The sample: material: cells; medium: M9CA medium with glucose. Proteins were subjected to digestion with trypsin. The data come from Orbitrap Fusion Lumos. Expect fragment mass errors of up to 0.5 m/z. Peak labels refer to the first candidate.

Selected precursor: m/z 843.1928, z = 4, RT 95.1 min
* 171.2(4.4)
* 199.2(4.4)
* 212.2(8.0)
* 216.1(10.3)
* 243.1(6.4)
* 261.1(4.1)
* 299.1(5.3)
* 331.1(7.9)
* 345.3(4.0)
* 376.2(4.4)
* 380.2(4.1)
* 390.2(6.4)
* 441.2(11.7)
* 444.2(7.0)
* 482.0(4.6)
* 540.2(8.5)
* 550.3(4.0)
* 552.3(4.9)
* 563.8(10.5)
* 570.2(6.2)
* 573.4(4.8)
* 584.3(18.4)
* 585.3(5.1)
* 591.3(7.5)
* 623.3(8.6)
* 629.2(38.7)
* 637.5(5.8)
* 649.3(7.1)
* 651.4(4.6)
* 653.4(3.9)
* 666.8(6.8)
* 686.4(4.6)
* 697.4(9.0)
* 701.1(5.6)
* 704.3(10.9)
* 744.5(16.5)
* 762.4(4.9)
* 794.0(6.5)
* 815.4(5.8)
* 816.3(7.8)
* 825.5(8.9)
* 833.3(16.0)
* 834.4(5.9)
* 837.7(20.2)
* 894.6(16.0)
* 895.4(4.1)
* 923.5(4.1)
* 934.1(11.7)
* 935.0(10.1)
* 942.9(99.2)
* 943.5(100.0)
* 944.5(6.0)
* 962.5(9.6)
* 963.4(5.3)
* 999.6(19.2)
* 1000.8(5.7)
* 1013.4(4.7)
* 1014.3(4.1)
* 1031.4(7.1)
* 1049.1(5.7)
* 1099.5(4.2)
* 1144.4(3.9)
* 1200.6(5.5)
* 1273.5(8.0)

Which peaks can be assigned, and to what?
216.1 b2
331.1 b3
345.3 y3
444.2 b4
550.3 y10++
584.3 y6
585.3 y6 isotope
591.3 b5
623.3 y18-H2O+++ or y18-NH3+++
629.2 y18+++
697.4 y7
701.1 y13++
704.3 b6
744.5 y14++
794.0 y15++
815.4 b7-H2O
816.3 b7-NH3
825.5 y8
833.3 b7
834.4 b7 isotope
837.7 y16++
894.6 y17++
934.1 y18-H2O++
942.9 y18++
962.5 y9
963.4 y9 isotope
999.6 y19++
1013.4 b9-H2O
1031.4 b9
1049.1 y20++
1099.5 y10
1144.4 b10
1200.6 y11
1273.5 b11

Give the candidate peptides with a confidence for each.
NTDIM(+15.99)IEPTLEVIPNSVSSITHHQLPAALGR, 99%

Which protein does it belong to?
Uncharacterized protein (SPN3US_0031, G5DEC4), residues 401 to 431.